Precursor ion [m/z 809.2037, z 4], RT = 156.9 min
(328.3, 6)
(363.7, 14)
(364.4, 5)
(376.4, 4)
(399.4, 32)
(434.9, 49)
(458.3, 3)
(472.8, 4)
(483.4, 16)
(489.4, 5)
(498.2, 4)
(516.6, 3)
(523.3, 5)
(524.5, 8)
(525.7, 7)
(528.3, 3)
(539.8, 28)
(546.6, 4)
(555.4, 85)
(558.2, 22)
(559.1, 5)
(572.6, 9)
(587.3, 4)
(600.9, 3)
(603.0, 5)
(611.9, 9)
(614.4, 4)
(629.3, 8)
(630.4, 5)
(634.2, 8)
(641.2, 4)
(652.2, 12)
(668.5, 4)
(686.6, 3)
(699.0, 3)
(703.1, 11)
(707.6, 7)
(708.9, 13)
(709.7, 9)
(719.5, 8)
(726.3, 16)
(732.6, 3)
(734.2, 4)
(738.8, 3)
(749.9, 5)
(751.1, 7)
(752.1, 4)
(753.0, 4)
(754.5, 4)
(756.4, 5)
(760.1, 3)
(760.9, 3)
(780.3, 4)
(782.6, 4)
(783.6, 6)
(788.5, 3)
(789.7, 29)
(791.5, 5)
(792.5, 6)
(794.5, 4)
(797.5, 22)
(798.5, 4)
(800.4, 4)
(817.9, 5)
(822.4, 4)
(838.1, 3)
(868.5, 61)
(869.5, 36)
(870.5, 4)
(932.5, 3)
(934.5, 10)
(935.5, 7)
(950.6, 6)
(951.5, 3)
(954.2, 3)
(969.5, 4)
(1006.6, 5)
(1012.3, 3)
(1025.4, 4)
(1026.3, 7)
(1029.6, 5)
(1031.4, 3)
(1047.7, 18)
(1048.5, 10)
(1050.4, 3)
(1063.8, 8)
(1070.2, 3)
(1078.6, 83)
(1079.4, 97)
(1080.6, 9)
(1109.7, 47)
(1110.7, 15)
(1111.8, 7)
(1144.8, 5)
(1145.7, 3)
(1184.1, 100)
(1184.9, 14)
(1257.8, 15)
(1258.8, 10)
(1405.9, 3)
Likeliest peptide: [TMT6plex]-DAAAPAAAPLPPVPTTVELLPNM[Oxidation]VEFK[TMT6plex] [almost certain]
Elemental formula: C143[13C]8H243N31[15N]2O42S; Calculated monoisotopic mass: 3232.7823 Da; Precursor error: +1.0 ppm; Backbone bonds with an ion: 10 of 26; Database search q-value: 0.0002; Species: Paratrimastix pyriformis; Measured neutral mass: 3232.786 Da; Order taken from the database: D1-A4, P5-A6, P11-L19, P21-V24, F26-K27
Ions assigned:
b6++	363.7
b7++	399.4
b8++	434.9
b9++	483.4
y2+	523.3
b10++	539.8
y7++	555.4
b4+	558.2
b4+ iso1	559.1
y8++	611.9
y3+	652.2
b6+	726.3
b7+	797.5
b7+ iso1	798.5
b8+	868.5
b8+ iso1	869.5
b10+ or y17++	1078.6
y7+	1109.7
y7+ iso1	1110.7
y19++	1184.1

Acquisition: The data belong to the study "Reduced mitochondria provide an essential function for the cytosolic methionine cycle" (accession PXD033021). The analysed material came from Paratrimastix pyriformis. Sample conditions: material: cells; tmt channels: differential centrifugation subcellular fractions (LOPIT). Protein cleavage by trypsin. Note that the data were acquired on Orbitrap Fusion with CID fragmentation. Fragment masses are of low resolution, good to about 0.5 m/z.